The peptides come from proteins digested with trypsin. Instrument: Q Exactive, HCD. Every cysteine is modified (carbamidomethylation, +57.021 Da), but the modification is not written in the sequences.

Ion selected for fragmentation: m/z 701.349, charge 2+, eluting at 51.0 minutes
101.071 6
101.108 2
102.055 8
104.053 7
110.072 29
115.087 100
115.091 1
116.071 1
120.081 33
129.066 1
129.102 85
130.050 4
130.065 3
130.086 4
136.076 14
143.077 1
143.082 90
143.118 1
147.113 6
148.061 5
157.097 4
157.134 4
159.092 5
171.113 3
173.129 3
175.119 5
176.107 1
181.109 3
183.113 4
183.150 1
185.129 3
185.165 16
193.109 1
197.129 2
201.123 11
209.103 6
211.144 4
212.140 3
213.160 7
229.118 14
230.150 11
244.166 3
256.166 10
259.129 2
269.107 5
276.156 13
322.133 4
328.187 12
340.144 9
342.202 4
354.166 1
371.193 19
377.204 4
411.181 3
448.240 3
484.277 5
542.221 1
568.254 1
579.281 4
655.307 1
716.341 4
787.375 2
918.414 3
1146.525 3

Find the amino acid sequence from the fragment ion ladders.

The precursor sits at m/z 701.349 with charge 2+, so the neutral mass is 1400.683 Da.

y ladder as read from the C-terminus, with water plus a proton (19.018) as the base:
y1 148.061: +129.043 = E
y2 276.156: +128.095 = K
y3 377.204: +101.048 = T
y4 448.240: +71.036 = A
y5 579.281: +131.041 = M
y6 716.341: +137.060 = H
y7 787.375: +71.034 = A
y8 918.414: +131.039 = M
y10 1146.525: +228.111 = a gap that fits D + L/I, or E + V, or M + P (order open)
From the last y ion to the intact peptide (MH+): 255.17 = a gap that fits R + V (order open)

In the b series, reading runs from the N-terminus and begins at a proton (1.007):
b 143.082: +142.075 = a mass that would fit A + A
b 256.166: +113.084 = L/I
b 371.193: +115.027 = D
b 484.277: +113.084 = L/I

These steps get as far as {142.075}LDLMAHMATKE, leaving the gaps open. Each L may be isoleucine.

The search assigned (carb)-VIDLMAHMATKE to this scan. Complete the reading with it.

The gap of 142.075 is (carb)-V, calculated 142.074.
Total: 1400.679 Da calculated, 1400.683 Da from the precursor.

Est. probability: 0.90
Annotation:
y1+ +E	148.061
y2+ +K	276.156
y3+ +T	377.204
y4+ +A	448.240
y5+ +M	579.281
y6+ +H	716.341
y7+ +A	787.375
y8+ +M	918.414
y10+ +DL	1146.525
b1+ +(carb)-V	143.082
b2+ +I	256.166
b3+ +D	371.193
b4+ +L	484.277
y1-H2O+	130.050
y2-NH3+	259.129
a1+	115.087
internal AH-CO	181.109
internal ID-CO	201.123
internal AH	209.103
internal TK-H2O	212.140
internal ID	229.118
internal TK	230.150
internal HM	269.107
internal MAH	340.144
internal IDL	342.202
internal AHMA	411.181
immonium K	101.108
immonium E	102.055
immonium M	104.053
immonium H	110.072